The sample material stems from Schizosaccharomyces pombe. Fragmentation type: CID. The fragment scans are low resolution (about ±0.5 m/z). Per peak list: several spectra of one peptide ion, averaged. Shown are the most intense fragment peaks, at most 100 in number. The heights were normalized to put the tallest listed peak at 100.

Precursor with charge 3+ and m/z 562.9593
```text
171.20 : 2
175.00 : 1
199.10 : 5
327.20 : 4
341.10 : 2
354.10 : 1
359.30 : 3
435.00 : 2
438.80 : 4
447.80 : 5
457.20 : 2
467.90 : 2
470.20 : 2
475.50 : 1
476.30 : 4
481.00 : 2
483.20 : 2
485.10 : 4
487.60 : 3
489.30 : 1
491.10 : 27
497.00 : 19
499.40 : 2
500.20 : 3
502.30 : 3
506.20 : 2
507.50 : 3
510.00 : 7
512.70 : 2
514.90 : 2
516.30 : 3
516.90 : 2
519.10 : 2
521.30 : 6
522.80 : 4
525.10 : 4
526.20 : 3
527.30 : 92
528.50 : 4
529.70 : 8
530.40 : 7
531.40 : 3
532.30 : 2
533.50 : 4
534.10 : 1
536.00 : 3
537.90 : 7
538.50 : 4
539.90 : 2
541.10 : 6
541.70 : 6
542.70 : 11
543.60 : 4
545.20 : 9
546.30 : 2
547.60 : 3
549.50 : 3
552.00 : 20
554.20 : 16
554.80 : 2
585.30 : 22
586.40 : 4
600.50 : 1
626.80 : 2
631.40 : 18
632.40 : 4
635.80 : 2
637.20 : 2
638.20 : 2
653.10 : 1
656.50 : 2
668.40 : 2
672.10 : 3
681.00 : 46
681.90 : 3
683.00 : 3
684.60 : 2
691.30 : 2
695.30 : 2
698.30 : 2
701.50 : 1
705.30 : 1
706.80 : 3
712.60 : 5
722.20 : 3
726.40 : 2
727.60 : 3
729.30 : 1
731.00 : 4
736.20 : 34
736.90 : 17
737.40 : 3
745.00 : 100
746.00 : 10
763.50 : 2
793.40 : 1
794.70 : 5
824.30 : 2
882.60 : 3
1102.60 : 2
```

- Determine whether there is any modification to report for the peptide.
  Yes, this peptide carries oxidation on M5.

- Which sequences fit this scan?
  VVQVM(+15.99)YGHTAPVNAGK, 99%

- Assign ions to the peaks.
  {"b2": 199.10, "b3": 327.20, "y9++": 447.80, "y10++": 476.30, "y14-H2O+++": 491.10, "y14+++": 497.00, "b9++": 516.30, "b10-H2O++": 542.70, "a5": 545.20, "b10++": 552.00, "y6": 585.30, "y6 isotope": 586.40, "y12++": 631.40, "y13++": 681.00, "b13++": 706.80, "b6": 736.20, "y14++": 745.00}

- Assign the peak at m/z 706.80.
  Ion b13++ is the peak at m/z 706.80: the first 13 residues (VVQVMYGHTAPVN), charge 2+.

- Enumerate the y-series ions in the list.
  y6, y9, y10, y12, y13 and y14.

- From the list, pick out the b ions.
  b2, b3, b6, b9, b10 and b13.